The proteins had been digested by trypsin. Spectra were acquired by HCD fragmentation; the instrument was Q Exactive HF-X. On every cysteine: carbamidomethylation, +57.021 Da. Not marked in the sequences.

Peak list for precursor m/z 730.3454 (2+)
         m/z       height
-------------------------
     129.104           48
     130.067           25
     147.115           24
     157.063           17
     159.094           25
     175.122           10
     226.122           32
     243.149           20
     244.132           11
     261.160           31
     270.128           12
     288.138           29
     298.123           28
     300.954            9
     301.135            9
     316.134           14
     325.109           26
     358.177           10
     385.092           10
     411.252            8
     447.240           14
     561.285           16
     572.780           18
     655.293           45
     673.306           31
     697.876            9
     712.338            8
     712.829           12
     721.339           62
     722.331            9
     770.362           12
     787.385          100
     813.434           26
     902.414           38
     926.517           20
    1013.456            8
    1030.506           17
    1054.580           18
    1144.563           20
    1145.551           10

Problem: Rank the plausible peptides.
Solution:
1. EWNKDPENWNK	very strong

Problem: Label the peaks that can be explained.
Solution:
129.104 → y1-H2O
147.115 → y1
159.094 → immonium W
243.149 → y2-H2O
244.132 → y2-NH3
261.160 → y2
288.138 → a2
298.123 → b2-H2O
301.135 → WN internal
316.134 → b2
358.177 → NKD internal
447.240 → y3
561.285 → y4
572.780 → y9²⁺
655.293 → b5-H2O
673.306 → b5
721.339 → p-H2O²⁺
770.362 → b6
787.385 → y6
902.414 → y7
1013.456 → b8
1030.506 → y8
1144.563 → y9

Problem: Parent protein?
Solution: Orotate phosphoribosyltransferase (pyrE, A0A1D2LXV8, Brochothrix thermosphacta), residues 199 to 209.

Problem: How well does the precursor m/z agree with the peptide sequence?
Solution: Using the theoretical m/z of 730.3337, one obtains an error of +16.1 ppm.